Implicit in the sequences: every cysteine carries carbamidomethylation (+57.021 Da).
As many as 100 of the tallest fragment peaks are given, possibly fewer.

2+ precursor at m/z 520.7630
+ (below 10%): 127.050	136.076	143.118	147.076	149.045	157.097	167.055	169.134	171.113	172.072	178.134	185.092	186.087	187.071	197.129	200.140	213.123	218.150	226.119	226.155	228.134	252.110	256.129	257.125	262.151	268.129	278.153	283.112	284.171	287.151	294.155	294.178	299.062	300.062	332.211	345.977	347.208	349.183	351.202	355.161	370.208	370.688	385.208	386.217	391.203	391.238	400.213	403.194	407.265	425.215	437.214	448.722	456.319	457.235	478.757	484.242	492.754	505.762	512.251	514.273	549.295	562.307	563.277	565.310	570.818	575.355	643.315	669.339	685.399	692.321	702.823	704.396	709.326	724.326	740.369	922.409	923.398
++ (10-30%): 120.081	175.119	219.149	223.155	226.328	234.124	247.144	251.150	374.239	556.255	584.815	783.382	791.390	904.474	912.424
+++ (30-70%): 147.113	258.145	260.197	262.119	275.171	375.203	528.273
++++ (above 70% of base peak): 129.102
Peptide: KENLMYSR (0.99)
Chemical formula: C44H73N13O14S
Monoisotopic mass: 1039.5121 Da
Backbone bonds with an ion: 7 of 7
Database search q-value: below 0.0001
Measured neutral mass: 1039.511 Da
Residues whose order the peaks leave open: none
Ion assignments: immonium Y 136.08 | y1 175.12 | b2 258.15 | y2 262.15 | b3-NH3 355.16 | y3 425.22 | p-NH3++ 512.25 | y4 556.26 | y5 669.34 | y6 783.38 | y7 912.42
Likely also present: HLVEVDSSR/2 at m/z 521.27, with b2 251.15 | y3 349.18 | y5 563.28 | y6 692.32 | y7 791.39 | y8 904.47

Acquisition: Material from Rattus norvegicus was analysed. Sample conditions: strain: Brown Norway; material: visual cortex; treatment: orchiectomy. Peptides were produced with trypsin as the protease. The instrument in this experiment was Orbitrap Exploris 480.